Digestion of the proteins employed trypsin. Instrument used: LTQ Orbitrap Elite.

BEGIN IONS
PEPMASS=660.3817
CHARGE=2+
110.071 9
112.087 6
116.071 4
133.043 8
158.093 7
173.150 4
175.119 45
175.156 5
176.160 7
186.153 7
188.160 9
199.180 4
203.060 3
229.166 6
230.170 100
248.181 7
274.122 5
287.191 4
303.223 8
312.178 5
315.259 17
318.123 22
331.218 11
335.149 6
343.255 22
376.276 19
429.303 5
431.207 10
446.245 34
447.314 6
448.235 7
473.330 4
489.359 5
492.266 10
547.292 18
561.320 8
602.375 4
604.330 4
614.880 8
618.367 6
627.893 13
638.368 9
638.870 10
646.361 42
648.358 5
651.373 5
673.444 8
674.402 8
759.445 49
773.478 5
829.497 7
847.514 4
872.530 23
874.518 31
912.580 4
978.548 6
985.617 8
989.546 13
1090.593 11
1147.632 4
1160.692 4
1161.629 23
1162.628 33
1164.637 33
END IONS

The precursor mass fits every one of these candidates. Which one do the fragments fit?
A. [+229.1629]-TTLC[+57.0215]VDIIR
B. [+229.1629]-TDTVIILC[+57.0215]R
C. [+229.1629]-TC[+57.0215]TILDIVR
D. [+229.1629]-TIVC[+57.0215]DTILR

The answer is B. Matched b and y ions: 3 for A, 15 for B, 3 for C and 3 for D.

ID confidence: firm
Annotated peaks: 112.087 imm R-NH3, 133.043 imm C(cam), 158.093 y1-NH3, 175.119 y1, 230.170 intact tag, 274.122 int LC[+57.0215], 303.223 a1, 318.123 y2-NH3, 331.218 b1, 335.149 y2, 431.207 y3-NH3, 446.245 b2, 448.235 y3, 547.292 b3, 561.320 y4, 618.367 a4, 646.361 b4, 651.373 parent-H2O++, 674.402 y5, 759.445 b5, 773.478 y6, 872.530 b6, 874.518 y7, 985.617 b7, 989.546 y8